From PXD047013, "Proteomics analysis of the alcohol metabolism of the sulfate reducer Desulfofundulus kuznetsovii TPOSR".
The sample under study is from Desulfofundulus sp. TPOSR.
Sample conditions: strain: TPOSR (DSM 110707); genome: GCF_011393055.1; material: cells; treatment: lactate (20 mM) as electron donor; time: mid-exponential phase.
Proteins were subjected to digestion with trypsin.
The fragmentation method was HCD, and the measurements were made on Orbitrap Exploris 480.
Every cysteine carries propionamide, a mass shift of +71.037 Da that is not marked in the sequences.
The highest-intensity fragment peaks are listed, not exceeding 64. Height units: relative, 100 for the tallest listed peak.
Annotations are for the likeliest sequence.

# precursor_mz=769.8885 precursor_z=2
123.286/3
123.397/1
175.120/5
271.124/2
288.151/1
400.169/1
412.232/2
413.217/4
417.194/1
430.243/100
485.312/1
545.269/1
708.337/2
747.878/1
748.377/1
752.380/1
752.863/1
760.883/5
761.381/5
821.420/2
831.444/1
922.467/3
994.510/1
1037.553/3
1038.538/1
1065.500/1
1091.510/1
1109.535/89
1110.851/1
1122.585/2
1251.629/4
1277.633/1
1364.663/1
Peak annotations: 175.12 y(1), 430.24 y(4), 545.27 y(5), 708.34 y(6), 821.42 y(7), 922.47 y(8), 1122.59 y(10), 1251.63 y(11), 288.15 b(2), 417.19 b(3), 831.44 b(7), 994.51 b(8), 1109.54 b(9), 1277.63 b(11), 1364.66 b(12), 412.23 y(4)-H2O, 413.22 y(4)-NH3, 271.12 b(2)-NH3, 400.17 b(3)-NH3, 760.88 parent-H2O++, 761.38 parent-NH3++
Peptide call: MRESLTIYDPASR (0.99)
Elemental formula: C65H107N19O22S
Calculated mass: 1537.7559 Da
Explained intensity: 93%
Bonds covered: 9 of 12
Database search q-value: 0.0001
Protein match: 2-oxoglutarate ferredoxin oxidoreductase subunit alpha (SAMN02745219_02100, A0A1M6HUB1)
Precursor neutral mass: 1537.762 Da
Order not shown by the fragments: M1-R2, S4-L5, P10-A11